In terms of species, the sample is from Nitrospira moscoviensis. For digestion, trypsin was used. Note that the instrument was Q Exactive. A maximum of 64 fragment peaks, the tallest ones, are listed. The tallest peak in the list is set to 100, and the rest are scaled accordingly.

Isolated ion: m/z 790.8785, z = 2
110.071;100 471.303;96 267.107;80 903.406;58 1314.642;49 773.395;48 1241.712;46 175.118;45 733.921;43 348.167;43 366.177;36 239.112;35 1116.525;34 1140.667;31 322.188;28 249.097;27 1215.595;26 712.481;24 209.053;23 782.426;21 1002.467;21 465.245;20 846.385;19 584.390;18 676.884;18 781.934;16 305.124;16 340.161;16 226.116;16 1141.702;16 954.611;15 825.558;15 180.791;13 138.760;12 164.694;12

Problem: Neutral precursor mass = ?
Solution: By the relation M = (m/z − 1.00728) × 2, M is 1579.742 Da.

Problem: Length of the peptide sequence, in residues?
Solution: The peptide has 14 residues.

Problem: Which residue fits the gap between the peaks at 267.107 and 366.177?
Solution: The gap amounts to 99.070; the matching residue is valine (V) at residue mass 99.068.

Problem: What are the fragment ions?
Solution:
y1 +R 175.12
y2 +F 322.19
y7 846.39
y8 +G 903.41
y9 +V 1002.47
y10 +N 1116.53
y11 +V 1215.60
y12 +V 1314.64
b2 +HE 267.11
b3 +V 366.18
b4 +V 465.25
b2-H2O 249.10
b3-H2O 348.17
a2 239.11
Imm-H 110.07

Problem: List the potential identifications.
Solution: HEVVNVGHNSGEFR - 0.99
Probably mixed in: NPQTGEEIKIPAKR [z=2] - b3 340.16, y4 471.30, y5 584.39, y6 712.48, y8 954.61, y10 1140.67, y11 1241.71